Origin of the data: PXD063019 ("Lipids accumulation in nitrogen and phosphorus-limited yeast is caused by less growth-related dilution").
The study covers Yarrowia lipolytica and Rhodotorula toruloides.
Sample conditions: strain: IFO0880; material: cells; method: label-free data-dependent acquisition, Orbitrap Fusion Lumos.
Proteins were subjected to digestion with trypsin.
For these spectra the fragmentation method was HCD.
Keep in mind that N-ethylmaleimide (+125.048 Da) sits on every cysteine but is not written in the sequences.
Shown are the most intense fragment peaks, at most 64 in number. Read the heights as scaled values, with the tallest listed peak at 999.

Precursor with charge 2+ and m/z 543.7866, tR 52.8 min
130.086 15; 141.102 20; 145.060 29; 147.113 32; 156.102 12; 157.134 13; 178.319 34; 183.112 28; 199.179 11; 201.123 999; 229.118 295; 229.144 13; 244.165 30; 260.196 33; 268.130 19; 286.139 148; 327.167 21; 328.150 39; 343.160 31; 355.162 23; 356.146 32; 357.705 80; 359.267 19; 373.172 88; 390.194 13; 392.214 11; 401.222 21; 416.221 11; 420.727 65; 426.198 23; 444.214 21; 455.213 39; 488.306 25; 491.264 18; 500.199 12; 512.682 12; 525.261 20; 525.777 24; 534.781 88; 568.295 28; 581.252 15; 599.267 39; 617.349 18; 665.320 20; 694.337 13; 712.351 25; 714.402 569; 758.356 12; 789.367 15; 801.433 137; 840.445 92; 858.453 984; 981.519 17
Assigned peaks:
m/z 147.113: y1
m/z 260.196: y2
m/z 359.267: y3
m/z 488.306: y4
m/z 617.349: y5
m/z 714.402: y6
m/z 357.705: y6++
m/z 801.433: y7
m/z 401.222: y7++
m/z 858.453: y8
m/z 229.118: b2
m/z 286.139: b3
m/z 373.172: b4
m/z 599.267: b6
m/z 130.086: y1-NH3
m/z 392.214: y7-H2O++
m/z 840.445: y8-H2O
m/z 420.727: y8-H2O++
m/z 268.130: b3-H2O
m/z 355.162: b4-H2O
m/z 581.252: b6-H2O
m/z 201.123: a2
m/z 534.781: prec-H2O++
m/z 145.060: int. GS
m/z 356.146: int. PEE
m/z 455.213: int. PEEV
m/z 568.295: int. PEEVL
Putative peptide: DLGSPEEVLK
Conf.: confident
Runners-up: none in contention
Mass error: -1.7 ppm | Bond coverage: 8 of 9 | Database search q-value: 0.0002 | Measured neutral mass: 1085.559 Da | Order not fixed by the main ion series: D1-L2